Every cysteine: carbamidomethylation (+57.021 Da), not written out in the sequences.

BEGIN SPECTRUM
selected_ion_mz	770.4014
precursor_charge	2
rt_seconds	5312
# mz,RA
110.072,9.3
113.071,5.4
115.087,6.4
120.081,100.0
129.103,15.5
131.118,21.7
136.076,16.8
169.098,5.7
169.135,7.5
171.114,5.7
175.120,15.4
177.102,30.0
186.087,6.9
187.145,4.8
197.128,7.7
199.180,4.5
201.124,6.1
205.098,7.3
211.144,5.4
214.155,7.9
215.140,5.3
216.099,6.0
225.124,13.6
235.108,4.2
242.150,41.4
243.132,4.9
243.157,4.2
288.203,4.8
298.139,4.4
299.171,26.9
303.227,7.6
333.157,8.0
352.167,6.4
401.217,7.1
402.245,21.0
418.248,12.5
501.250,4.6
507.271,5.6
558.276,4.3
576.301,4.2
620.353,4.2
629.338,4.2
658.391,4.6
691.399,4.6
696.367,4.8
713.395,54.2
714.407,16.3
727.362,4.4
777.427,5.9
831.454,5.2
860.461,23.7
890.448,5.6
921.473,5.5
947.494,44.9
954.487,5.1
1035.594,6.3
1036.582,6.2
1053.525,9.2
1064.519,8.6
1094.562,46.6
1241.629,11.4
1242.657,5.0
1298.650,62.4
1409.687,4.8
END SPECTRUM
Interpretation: IQGFFSFPVDNLR
Certainty: 99%
Also possible: n/a
Precursor mass error: +0.1 ppm
Share of listed intensity explained: 67%
Bond coverage: 9 of 12
Measured neutral mass: 1538.788 Da
Peak annotations:
imm(F)	120.081
int(PV-28)	169.135
y(1)	175.120
int(GF-28)	177.102
int(QG)	186.087
int(PV)	197.128
int(GF)	205.098
a(2)	214.155
b(2)-17	225.124
int(FS)	235.108
b(2)	242.150
y(2)	288.203
b(3)	299.171
int(QGF)	333.157
int(GFF)	352.167
y(3)	402.245
y(6)-17	696.367
y(6)	713.395
y(7)	860.461
y(8)	947.494
y(9)	1094.562
y(10)	1241.629
y(11)	1298.650
y(12)-17	1409.687

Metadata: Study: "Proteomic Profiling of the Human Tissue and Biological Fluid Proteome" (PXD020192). Source organism: Homo sapiens. Proteins were proteolysed with trypsin. For these measurements the instrument was Q Exactive HF and fragmentation was done by HCD.